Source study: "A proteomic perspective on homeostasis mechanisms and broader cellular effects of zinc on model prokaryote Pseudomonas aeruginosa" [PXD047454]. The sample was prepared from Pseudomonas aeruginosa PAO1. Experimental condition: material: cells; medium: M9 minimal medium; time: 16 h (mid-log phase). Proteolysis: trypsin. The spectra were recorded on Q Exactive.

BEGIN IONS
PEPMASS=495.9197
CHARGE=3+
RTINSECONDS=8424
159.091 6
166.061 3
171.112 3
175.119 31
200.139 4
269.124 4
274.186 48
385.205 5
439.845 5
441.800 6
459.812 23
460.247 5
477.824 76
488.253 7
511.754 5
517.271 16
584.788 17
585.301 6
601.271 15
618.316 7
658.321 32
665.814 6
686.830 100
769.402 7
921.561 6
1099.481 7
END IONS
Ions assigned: nothing assigned
Peptide: unidentified